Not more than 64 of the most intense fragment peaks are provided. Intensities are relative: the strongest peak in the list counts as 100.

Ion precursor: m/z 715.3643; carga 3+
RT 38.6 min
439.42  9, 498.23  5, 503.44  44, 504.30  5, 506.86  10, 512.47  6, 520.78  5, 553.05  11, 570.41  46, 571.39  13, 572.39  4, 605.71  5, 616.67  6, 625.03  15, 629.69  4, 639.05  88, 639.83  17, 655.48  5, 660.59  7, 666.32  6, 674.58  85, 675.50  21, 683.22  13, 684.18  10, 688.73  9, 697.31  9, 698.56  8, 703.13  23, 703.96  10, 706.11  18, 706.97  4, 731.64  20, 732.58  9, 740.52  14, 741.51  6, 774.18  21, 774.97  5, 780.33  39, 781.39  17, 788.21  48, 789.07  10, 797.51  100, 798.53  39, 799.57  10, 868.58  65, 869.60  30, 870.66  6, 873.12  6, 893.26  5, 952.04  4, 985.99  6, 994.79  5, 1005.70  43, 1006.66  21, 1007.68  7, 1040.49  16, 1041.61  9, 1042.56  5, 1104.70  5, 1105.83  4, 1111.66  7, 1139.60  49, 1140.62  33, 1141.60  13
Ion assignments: y5 570.41, y7 +GI 740.52, y8 +G 797.51, y9 +A 868.58, y10 +H 1005.70, y10++ 503.44, y11 +V 1104.70, y11++ 553.05, y13++ +PY 683.22, y19++ 994.79, b6 666.32, b7 +N 780.33, b8++ +P 439.42, b9 +Y 1040.49, b9++ 520.78, b10 +V 1139.60, b11++ +H 639.05, b12++ +A 674.58, b13++ +G 703.13, b14++ +G 731.64, b15++ +I 788.21, b17++ +PL 893.26, y5 13C 571.39, y7 13C 741.51, b7 13C 781.39, y8 13C 798.53, y9 13C 869.60, y10 13C 1006.66, b9 13C 1041.61, y11 13C 1105.83, b10 13C 1140.62
Top hit: RGMTGYNPYVHAGGIPLGQR
Estimated confidence: firm
PTMs: none
Error: -1.6 ppm
Matched intensity: 76%
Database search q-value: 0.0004
Order not shown by the fragments: G2-Y6, P16-L17, G18-R20

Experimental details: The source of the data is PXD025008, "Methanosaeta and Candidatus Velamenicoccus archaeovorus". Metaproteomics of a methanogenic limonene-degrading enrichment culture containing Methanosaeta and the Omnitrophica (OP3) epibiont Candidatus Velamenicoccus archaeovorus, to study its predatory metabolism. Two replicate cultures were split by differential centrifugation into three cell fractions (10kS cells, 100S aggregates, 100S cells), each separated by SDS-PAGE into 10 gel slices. Recorded for this sample: run type: fraction series; organism: Methanosaeta and Candidatus Velamenicoccus archaeovorus (enrichment culture); material: cells; medium: methanogenic medium with limonene as carbon source; fraction: gel slice 10. The peptides come from proteins digested with trypsin. Recorded with CID fragmentation (instrument: LTQ Orbitrap Velos). The fragment scans are low resolution (about ±0.5 m/z).